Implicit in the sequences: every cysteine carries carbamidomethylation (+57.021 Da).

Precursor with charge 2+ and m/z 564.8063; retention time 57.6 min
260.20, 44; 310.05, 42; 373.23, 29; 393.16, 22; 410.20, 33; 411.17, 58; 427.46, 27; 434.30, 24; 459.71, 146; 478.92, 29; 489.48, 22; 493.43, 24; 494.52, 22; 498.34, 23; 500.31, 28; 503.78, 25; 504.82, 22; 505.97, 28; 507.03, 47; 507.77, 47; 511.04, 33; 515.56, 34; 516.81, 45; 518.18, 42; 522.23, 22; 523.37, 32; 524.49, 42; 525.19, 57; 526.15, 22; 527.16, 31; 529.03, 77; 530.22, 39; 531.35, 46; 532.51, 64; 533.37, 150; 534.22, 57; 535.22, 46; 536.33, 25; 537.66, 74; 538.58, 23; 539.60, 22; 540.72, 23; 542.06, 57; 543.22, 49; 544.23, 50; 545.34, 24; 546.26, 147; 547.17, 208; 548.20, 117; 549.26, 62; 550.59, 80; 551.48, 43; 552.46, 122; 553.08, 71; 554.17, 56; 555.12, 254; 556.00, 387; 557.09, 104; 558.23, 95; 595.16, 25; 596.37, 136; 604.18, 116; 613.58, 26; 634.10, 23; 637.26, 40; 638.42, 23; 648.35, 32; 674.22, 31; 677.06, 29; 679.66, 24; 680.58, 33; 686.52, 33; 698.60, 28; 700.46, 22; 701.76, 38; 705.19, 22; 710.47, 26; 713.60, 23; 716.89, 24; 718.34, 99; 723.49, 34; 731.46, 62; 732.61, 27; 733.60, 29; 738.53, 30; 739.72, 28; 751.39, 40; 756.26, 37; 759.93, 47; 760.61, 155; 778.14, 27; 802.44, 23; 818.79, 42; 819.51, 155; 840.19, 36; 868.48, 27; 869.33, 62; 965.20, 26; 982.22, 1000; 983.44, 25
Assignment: (-17.03)-QVVTNACLIK
Match confidence: firm, 99%
Close rivals: none
Modifications: cyclisation to pyroglutamate on the N-terminus; Chemical formula: C49H85N13O15S; Calculated mass: 1127.6009 Da; Error: -2.5 ppm; Intensity explained: 41%; Cleavages seen: 8 of 9; Residues the ladder does not order: Q1-V2
Interpreted peaks: 260.20 [y2], 310.05 [b3], 373.23 [y3], 393.16 [b4-H2O], 411.17 [b4], 459.71 [y8^2+], 525.19 [b5], 526.15 [b5 isotope], 533.37 [y4], 534.22 [y4 isotope], 556.00 [prec-H2O^2+], 596.37 [b6], 604.18 [y5], 718.34 [y6], 756.26 [b7], 819.51 [y7], 869.33 [b8], 982.22 [b9]

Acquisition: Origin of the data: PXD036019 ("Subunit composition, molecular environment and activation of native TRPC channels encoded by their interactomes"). Species listed for the study: Mus musculus and Rattus norvegicus. The digest was prepared with trypsin. Spectra were acquired by CID fragmentation. Expect fragment mass errors of up to 0.5 m/z.